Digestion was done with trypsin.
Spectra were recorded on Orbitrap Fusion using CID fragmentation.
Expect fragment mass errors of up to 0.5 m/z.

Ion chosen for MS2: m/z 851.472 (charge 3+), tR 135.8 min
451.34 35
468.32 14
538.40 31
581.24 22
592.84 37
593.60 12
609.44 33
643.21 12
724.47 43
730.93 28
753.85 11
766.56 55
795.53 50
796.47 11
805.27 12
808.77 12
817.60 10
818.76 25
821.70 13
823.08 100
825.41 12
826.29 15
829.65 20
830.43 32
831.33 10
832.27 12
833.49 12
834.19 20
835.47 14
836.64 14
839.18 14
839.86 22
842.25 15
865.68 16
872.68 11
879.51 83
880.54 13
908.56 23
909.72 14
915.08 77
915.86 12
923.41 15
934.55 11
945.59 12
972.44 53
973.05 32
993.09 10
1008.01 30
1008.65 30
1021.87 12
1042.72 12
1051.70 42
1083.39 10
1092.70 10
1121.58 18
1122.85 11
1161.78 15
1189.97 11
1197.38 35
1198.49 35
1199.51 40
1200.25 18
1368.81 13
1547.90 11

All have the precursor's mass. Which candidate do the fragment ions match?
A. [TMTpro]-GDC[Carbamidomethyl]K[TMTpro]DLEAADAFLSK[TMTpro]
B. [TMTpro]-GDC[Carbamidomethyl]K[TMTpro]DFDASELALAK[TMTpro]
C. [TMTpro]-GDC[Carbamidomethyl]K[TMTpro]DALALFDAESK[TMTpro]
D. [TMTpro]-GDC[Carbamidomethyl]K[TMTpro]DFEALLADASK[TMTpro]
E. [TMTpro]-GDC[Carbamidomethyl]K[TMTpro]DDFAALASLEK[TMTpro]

Answer: D
b and y ions with a match: 7 for A, 4 for B, 6 for C, 18 for D and 4 for E.

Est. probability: 99%
Ions assigned: y(1) (451.34); y(2) (538.40); y(3) (609.44); y(4) (724.47); y(5) (795.53); y(6) (908.56); y(8) (1092.70); y(10) (1368.81); b(5)++ (592.84); b(7)++ (730.93); b(8)++ (766.56); b(9)++ (823.08); b(10)++ (879.51); b(11)++ (915.08); b(12)++ (972.44); b(13)++ (1008.01); b(14)++ (1051.70); b(14)-H2O++ (1042.72); y(5) isotope (796.47); y(6) isotope (909.72)